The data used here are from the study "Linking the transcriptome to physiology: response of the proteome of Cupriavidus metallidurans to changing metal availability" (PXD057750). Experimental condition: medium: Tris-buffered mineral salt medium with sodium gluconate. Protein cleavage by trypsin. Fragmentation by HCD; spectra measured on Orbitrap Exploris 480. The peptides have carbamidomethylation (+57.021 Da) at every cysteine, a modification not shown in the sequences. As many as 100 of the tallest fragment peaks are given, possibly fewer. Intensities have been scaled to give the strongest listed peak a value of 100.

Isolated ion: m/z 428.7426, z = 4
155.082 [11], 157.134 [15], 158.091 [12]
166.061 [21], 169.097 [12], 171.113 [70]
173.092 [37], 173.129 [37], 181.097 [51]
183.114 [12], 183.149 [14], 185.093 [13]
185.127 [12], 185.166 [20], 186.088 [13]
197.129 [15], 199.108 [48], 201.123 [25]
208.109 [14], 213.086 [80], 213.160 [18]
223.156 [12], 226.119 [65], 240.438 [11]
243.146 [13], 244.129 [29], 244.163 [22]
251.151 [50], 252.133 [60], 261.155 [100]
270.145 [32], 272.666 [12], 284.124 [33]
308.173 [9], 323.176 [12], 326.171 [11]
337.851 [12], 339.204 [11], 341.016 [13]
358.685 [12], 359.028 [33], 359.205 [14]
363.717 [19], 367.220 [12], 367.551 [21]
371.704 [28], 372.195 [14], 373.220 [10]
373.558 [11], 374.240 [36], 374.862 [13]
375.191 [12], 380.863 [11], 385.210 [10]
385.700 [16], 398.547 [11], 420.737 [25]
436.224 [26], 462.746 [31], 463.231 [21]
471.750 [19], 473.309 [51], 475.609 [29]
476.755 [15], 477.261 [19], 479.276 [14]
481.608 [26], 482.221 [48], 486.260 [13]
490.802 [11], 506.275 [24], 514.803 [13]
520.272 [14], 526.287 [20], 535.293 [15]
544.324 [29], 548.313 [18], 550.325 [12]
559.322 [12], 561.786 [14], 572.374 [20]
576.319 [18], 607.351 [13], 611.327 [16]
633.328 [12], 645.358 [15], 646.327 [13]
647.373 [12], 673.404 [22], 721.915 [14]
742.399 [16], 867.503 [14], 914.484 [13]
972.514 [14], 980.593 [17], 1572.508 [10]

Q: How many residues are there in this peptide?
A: Residues: 16.

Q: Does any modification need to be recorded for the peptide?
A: No modifications to list.

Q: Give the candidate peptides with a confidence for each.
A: PTAPDIHLGHTVVLNK - almost certain

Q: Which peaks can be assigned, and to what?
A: 261.155 (y2), 374.240 (y3), 473.309 (y4), 572.374 (y5), 867.503 (y8), 980.593 (y9), 490.802 (y9++), 559.322 (y10++), 373.220 (y10+++), 721.915 (y13++), 481.608 (y13+++), 199.108 (b2), 270.145 (b3), 482.221 (b5), 520.272 (b10++), 380.863 (b11+++), 243.146 (y2-H2O), 244.129 (y2-NH3), 550.325 (y10-H2O++), 607.351 (y11-NH3++), 181.097 (b2-H2O), 252.133 (b3-H2O), 561.786 (b11-H2O++), 611.327 (b12-H2O++), 171.113 (a2), 284.124 (internal APD), 308.173 (internal HLG), 326.171 (internal PDI), 463.231 (internal PDIH), 373.558 (y10+++ 13C)

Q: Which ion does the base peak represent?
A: m/z 261.155 is y2: the last 2 residues (NK), charge 1+.

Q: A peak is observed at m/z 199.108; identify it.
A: The signal at m/z 199.108 is annotated b2: the first 2 residues (PT), charge 1+.

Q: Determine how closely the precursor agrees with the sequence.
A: We calculate m/z 428.7427, so the error is -0.2 ppm.

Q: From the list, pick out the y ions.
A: y2, y3, y4, y5, y8, y9, y10 and y13.